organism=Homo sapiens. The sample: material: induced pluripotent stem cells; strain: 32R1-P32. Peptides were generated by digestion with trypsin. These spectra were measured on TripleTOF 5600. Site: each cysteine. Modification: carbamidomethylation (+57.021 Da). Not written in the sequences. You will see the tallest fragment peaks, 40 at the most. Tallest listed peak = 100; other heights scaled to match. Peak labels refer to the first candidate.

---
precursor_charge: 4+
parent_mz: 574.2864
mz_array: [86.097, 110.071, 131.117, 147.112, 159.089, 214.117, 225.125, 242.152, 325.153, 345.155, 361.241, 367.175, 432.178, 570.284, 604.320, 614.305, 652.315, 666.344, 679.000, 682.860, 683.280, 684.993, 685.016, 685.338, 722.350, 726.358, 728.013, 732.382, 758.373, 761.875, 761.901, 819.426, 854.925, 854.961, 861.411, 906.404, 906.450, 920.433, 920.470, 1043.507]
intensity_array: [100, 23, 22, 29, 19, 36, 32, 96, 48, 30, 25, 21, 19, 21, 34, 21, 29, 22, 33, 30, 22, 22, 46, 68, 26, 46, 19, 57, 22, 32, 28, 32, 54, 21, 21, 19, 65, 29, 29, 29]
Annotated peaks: 147.11 y(1) | 361.24 y(3) | 604.32 y(6) | 732.38 y(8) | 819.43 y(9) | 906.45 y(10) | 1043.51 y(11) | 614.31 y(13) 2+ | 682.86 y(14) 2+ | 726.36 y(15) 2+ | 761.88 y(16) 2+ | 854.93 y(17) 2+ | 570.28 y(17) 3+ | 920.43 y(18) 2+ | 684.99 y(20) 3+ | 242.15 b(2) | 679.00 b(20) 3+ | 225.13 b(2)-NH3 | 214.12 int. VN | 345.16 int. VNM | 86.10 imm L/I | 110.07 imm H | 159.09 imm W
Plausible peptides:
- IQVNMWASHALHSSGAGADTLK (prob. 0.99)
Modifications: none; Formula: C99H156N30O31S; Mass error: -4.7 ppm; Bonds covered: 15 of 21; Organism: Homo sapiens